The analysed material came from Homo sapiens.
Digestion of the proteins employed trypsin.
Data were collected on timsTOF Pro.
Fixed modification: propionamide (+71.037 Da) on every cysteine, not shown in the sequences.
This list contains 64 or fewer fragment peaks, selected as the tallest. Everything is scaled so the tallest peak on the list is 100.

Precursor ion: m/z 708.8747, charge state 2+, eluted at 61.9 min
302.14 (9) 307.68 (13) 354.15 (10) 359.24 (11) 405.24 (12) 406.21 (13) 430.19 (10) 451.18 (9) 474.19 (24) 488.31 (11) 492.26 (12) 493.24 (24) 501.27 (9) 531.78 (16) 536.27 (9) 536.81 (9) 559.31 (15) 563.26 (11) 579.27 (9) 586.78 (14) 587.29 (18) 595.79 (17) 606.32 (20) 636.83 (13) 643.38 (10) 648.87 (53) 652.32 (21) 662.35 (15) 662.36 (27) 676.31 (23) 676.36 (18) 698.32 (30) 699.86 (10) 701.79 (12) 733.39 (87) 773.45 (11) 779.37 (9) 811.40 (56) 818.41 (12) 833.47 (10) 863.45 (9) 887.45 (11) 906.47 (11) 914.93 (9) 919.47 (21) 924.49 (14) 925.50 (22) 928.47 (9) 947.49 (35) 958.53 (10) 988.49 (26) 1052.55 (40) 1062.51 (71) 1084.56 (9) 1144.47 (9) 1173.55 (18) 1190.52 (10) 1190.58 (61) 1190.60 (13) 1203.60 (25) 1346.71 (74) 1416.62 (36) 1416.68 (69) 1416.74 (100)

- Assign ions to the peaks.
  488.31 → y4
586.78 → y10-H2O²⁺
587.29 → y10-H2O²⁺ M+1
595.79 → y10²⁺
662.36 → y5
733.39 → y6
947.49 → y8
1062.51 → y9
1173.55 → y10-NH3
1190.58 → y10
1416.74 → precursor

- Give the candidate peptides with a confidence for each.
  ILQDDVACDIIK
Match probability: 0.99

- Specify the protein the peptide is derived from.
  KRR1 small subunit processome component homolog (KRR1, Q13601), residues 135 to 146.

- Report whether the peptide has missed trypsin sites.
  No, none.

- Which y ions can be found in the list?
  y4, y5, y6, y8, y9 and y10.